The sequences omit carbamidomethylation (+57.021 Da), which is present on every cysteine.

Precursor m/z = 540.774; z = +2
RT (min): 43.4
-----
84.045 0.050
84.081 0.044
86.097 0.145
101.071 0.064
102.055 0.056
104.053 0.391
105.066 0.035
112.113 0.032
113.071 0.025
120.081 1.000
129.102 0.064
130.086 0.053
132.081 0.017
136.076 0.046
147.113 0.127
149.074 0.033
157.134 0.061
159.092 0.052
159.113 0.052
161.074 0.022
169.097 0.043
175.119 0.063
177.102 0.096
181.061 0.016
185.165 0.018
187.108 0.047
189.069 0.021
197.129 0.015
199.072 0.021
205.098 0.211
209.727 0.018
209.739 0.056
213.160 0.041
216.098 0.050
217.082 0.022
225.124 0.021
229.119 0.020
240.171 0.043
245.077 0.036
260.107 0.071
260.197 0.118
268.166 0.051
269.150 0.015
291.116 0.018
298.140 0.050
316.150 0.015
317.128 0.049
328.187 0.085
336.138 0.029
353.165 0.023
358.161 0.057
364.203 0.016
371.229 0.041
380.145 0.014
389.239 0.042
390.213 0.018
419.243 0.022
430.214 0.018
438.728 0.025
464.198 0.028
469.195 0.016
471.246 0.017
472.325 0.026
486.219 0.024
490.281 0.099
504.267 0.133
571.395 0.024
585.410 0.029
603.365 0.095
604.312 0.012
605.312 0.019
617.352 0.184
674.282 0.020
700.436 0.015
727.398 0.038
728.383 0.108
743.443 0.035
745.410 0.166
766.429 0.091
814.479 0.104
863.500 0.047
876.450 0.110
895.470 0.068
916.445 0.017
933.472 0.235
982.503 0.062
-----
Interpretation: FGMQIDELK (high)
Mods: none; Molecular formula: C48H77N11O15S; Bond coverage: 8 of 8; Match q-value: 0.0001; Taxon: Synechocystis sp.; Residues the ladder does not order: none
Fragment annotation: imm E-H2O (84.045); imm K-NH3 (84.081); imm L/I (86.097); imm Q (101.071); imm E (102.055); imm M (104.053); imm F (120.081); y1-H2O (129.102); y1-NH3 (130.086); y1 (147.113); GM-CO internal (161.074); a2 (177.102); GM internal (189.069); b2 (205.098); DE-CO internal (217.082); ID internal (229.119); DE internal (245.077); MQ internal (260.107); y2 (260.197); GMQ internal (317.128); b3 (336.138); IDE internal (358.161); y6-H2O²⁺ (364.203); y3-H2O (371.229); y3 (389.239); y7-NH3²⁺ (430.214); y7²⁺ (438.728); b4 (464.198); IDEL internal (471.246); QIDE internal (486.219); y4 (504.267); y5 (617.352); y6-H2O (727.398); y6-NH3 (728.383); y6 (745.410); y7 (876.450); y8-NH3 (916.445); y8 (933.472)

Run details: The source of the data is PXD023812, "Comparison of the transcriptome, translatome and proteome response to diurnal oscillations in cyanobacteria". Species sampled: Synechocystis sp. PCC 6803 substr. GT-I. Conditions of this sample: strain: PCC 6803 substrain GT-I; material: cells; medium: BG-11; setting: turbidostat photobioreactor, artificial day-night light regime, 7% CO2. Enzyme: trypsin. Spectra from Q Exactive HF, fragmentation method HCD.